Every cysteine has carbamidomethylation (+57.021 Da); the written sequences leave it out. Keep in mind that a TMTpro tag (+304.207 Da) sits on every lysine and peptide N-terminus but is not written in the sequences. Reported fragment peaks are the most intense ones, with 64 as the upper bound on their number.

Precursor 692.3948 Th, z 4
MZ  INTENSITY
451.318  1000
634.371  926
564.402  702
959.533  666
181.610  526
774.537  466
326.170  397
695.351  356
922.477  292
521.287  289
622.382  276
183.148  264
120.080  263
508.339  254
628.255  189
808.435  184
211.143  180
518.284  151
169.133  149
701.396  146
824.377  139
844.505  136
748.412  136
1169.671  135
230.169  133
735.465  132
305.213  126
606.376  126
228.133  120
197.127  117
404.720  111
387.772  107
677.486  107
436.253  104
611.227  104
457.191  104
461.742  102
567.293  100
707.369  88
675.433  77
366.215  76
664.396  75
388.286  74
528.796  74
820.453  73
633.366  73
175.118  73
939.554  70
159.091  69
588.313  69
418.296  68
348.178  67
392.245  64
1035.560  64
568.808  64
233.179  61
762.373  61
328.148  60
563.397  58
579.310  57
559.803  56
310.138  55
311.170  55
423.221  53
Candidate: SELPLDPLPVPTEEGNPLLK
How sure: very likely
Mods: only the fixed ones
Calculated mass: 2765.5712 Da
Error: -7.6 ppm
Intensity explained: 57%
Backbone bonds with an ion: 11 of 19
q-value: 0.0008
Protein match: Neutral amino acid transporter B(0) (SLC1A5, Q15758)
Identified fragments: y1 451.318; b3 634.371; y2 564.402; b6 959.533; y4 774.537; internal PLD 326.170; b2 521.287; internal LP-CO 183.148; internal PTEEGN 628.255; internal LP 211.143; internal PV-CO 169.133; y10(2+) 701.396; b5 844.505; b8 1169.671; whole tag 305.213; a3 606.376; internal PV 197.127; y4(2+) 387.772; y3 677.486; internal PTEE 457.191; b1 392.245; internal PTE 328.148; internal PTE-H2O 310.138; internal PLDP 423.221

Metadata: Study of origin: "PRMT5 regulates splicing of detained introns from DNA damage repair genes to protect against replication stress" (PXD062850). The biological material was derived from Homo sapiens. Cleaved with trypsin. The mass spectrometer used was Orbitrap Eclipse, with HCD as the fragmentation method.